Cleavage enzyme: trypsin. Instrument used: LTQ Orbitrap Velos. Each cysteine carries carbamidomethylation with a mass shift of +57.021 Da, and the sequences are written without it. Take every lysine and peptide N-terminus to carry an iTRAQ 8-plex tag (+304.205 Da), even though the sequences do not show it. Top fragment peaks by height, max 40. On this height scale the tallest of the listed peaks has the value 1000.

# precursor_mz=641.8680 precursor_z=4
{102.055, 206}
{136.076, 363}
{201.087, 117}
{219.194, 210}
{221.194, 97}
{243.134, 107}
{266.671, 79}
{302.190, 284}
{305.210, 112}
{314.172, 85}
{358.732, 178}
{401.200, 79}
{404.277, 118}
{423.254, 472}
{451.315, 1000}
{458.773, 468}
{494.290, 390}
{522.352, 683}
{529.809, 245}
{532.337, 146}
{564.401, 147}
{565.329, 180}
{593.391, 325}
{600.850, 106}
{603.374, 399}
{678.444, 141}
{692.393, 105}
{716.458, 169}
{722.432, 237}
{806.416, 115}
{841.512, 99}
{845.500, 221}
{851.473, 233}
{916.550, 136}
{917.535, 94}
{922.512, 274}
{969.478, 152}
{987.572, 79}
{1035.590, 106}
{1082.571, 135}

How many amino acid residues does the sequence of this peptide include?
20 amino acid residues.

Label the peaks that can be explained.
451.315 = y1, 522.352 = y2, 593.391 = y3, 722.432 = y4, 851.473 = y5, 922.512 = y6, 1035.590 = y7, 404.277 = b1, 532.337 = b2, 603.374 = b3, 716.458 = b4, 845.500 = b5, 987.572 = b7, 201.087 = internal-EA, 243.134 = internal-LE, 314.172 = internal-ALE, 401.200 = internal-ASIE, 102.055 = immonium E, 305.210 = intact tag

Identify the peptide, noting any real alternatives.
VQALEAAAAASIEIAEEAAK
Confidence in the match: 99%
Alternatives: -

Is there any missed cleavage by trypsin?
Count: 0.